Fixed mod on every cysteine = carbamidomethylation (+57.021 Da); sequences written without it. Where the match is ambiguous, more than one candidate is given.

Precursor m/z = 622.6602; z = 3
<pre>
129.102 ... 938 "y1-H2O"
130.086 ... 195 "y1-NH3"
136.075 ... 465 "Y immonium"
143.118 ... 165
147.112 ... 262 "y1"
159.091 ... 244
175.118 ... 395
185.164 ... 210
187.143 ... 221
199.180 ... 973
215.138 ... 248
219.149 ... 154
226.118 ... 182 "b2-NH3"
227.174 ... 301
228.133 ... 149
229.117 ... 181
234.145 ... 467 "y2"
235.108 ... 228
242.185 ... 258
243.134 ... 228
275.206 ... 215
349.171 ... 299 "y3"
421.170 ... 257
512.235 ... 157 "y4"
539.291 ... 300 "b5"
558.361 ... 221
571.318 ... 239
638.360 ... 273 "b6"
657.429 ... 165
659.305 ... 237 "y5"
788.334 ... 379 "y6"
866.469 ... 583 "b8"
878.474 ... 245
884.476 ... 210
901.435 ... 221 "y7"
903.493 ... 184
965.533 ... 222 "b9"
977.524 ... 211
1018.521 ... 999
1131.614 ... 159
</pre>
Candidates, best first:
- KNPQAVLDVLEFYN(deam)SK, probability 99%
Molecular formula: C85H132N20O27 | Mass error: +0.9 ppm | Share of listed intensity explained: 42% | Bond coverage: 10 of 15 | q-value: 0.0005 | Protein match: Serine/threonine-protein kinase PAK 1 (PAK1, Q13153) | Position in protein: 119-134

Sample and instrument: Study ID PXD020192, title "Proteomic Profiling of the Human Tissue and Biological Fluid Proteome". Organism: Homo sapiens. Conditions of this sample: material: frontal cortex; clinical group: normal. The peptides result from digestion with trypsin. Acquired on Q Exactive HF with HCD.